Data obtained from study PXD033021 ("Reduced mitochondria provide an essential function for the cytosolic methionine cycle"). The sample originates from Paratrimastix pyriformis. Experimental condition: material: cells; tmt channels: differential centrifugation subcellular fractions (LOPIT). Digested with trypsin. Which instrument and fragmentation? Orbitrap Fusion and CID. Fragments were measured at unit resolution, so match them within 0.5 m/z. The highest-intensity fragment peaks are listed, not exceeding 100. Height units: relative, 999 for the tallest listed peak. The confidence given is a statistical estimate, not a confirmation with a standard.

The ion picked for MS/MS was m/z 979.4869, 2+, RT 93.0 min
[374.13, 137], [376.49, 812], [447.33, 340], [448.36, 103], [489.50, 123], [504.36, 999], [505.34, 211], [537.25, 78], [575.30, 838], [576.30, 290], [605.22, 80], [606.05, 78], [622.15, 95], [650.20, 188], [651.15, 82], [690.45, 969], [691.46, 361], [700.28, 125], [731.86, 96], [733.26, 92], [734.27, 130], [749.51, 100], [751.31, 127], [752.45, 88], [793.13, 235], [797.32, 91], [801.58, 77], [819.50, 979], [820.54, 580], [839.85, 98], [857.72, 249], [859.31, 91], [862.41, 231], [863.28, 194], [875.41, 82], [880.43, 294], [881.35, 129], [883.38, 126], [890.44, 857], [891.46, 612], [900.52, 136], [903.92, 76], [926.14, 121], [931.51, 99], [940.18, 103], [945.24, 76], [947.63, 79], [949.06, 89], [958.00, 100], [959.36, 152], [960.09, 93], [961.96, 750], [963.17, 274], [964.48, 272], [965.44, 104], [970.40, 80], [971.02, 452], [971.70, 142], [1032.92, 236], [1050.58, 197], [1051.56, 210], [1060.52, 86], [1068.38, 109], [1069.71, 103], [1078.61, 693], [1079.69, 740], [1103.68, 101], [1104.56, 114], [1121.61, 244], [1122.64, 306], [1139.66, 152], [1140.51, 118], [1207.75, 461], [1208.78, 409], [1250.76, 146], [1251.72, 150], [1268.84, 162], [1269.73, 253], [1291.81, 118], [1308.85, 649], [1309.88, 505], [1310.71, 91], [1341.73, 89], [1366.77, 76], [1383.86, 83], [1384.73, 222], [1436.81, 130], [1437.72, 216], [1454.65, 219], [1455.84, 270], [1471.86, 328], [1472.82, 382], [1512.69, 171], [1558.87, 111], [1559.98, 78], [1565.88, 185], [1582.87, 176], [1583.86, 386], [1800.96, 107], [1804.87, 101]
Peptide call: LMELYTETSAEDAGAK(tmt)
How sure: 0.99
Formula: C81[13C]4H137N18[15N]O31S
Mass error: +2.0 ppm
Backbone bonds with an ion: 14 of 15
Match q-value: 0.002
Protein: Small ribosomal subunit protein eS1 (PAPYR_7899, A0ABQ9YMN6)
Location: 229-244
Species: Paratrimastix pyriformis
Precursor neutral mass: 1956.959 Da
Peak assignments:
b3 374.13
y1 376.49
y2 447.33
y2 isotope 448.36
y8^2+ 489.50
y3 504.36
y3 isotope 505.34
y4 575.30
y4 isotope 576.30
b5 650.20
b5 isotope 651.15
y5 690.45
y5 isotope 691.46
b6-H2O 733.26
b6 751.31
y13^2+ 793.13
y6-H2O 801.58
y6 819.50
y6 isotope 820.54
y14^2+ 857.72
b7-H2O 862.41
b7 880.43
b7 isotope 881.35
y7 890.44
y7 isotope 891.46
prec-H2O^2+ 970.40
b9-H2O 1050.58
b9 1068.38
y9 1078.61
b10-H2O 1121.61
b10 1139.66
b10 isotope 1140.51
y10 1207.75
y10 isotope 1208.78
b11-H2O 1250.76
y11 1308.85
y11 isotope 1309.88
b12-NH3 1366.77
b13-H2O 1436.81
b13 1454.65
y12 1471.86
b15 1582.87